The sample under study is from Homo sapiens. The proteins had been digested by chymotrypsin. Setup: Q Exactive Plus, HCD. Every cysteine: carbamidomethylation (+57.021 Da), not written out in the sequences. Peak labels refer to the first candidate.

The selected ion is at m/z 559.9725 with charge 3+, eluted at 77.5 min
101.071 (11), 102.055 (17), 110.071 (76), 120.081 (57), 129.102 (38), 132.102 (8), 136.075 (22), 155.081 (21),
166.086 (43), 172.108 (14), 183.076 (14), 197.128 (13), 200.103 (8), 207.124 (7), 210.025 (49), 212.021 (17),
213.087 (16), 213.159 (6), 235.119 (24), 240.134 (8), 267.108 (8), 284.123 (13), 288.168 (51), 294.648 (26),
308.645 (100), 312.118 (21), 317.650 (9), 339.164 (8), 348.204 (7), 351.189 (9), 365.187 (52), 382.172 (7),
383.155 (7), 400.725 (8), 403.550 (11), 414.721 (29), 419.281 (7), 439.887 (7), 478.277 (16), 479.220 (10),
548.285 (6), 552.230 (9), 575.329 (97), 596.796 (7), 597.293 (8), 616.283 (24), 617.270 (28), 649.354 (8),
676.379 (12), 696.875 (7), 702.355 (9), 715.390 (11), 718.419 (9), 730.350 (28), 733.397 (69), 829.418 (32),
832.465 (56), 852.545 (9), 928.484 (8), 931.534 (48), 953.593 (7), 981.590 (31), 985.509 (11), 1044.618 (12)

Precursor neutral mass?
First m/z − 1.00728, then × 3: 1676.896 Da.

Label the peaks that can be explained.
  101.07 a1
  102.06 imm E
  110.07 imm H
  120.08 imm F
  155.08 internal-PG
  166.09 y1
  172.11 a2
  183.08 b2-NH3
  200.10 b2
  207.12 internal-PH-CO
  213.16 internal-IV
  235.12 internal-PH
  288.17 y5^2
  308.65 b6-H2O^2
  312.12 b3-NH3
  317.65 b6^2
  348.20 internal-PHI
  365.19 b7-H2O^2
  382.17 b4-H2O
  383.16 b4-NH3
  414.72 b8-H2O^2
  478.28 y4
  479.22 b5-H2O
  575.33 y5
  616.28 b6-H2O
  617.27 b6-NH3
  676.38 y6
  715.39 y7-H2O
  730.35 b7-NH3
  733.40 y7
  829.42 b8-NH3
  832.47 y8
  928.48 b9-NH3
  931.53 y9
  985.51 b10-NH3
  1044.62 y10

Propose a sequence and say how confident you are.
QAEAPHIVVGTPGRVF, 0.99

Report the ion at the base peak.
The peak at m/z 308.645 comes from b6-H2O^2, that is, the first 6 residues (QAEAPH), charge 2+ after loss of water.

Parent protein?
Eukaryotic initiation factor 4A-II (EIF4A2, Q14240), residues 149 to 164.

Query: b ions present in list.
b2 and b6.